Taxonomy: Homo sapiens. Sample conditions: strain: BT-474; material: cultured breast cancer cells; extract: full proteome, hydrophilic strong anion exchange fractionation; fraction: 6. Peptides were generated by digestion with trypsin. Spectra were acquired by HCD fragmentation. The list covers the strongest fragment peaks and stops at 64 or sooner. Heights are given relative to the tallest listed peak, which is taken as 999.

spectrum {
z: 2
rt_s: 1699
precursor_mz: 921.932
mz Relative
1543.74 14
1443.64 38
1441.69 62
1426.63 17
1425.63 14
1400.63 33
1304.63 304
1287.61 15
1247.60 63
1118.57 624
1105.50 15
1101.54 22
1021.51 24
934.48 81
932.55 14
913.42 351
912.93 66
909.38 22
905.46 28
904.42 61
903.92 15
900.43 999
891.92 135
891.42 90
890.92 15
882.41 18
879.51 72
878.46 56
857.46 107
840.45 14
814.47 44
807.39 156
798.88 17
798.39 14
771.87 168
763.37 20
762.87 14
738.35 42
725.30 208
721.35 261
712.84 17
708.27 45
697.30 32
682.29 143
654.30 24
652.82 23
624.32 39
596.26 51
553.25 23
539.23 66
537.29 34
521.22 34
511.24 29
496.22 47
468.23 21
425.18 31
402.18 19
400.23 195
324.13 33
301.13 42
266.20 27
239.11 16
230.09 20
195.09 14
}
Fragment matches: y10 at 1118.57; precursor-NH3++ at 913.42; y12 at 1304.63; y13++ at 721.35; b6 at 725.30; y3 at 400.23; y14++ at 771.87; y15++ at 807.39; y8 at 934.48; precursor-H2O++ at 912.93; b4 at 539.23; y11 at 1247.60; y13 at 1441.69; b5 at 596.26; b2 at 301.13; y5 at 624.32; b13 at 1443.64; b4-H2O at 521.22; y4 at 537.29; HGE internal at 324.13; a6 at 697.30; THGE internal at 425.18; a4 at 511.24; y9 at 1021.51; y12++ at 652.82; b10++ at 553.25; b8 at 909.38; y10-NH3 at 1101.54; y14-H2O++ iso1 at 763.37; b1 at 230.09; b3 at 402.18; b13-H2O iso1 at 1426.63; y15-NH3++ at 798.88; y13-NH3++ at 712.84; TH internal at 239.11; y12-NH3 at 1287.61; b10 at 1105.50; y15-H2O++ at 798.39; HG internal at 195.09; y14-H2O++ at 762.87; b13-H2O at 1425.63
Rank 1: [Carbamyl]-WATHGEPSPVNSHPQR [0.99]
Mods: carbamylation on the N-terminus
Calculated monoisotopic mass: 1841.8557 Da
Matched intensity: 61%
Bonds covered: 12 of 15
From protein: Glutamine--fructose-6-phosphate aminotransferase [isomerizing] 1 (GFPT1, Q06210)
Position in protein: 96-111
Measured neutral mass: 1841.849 Da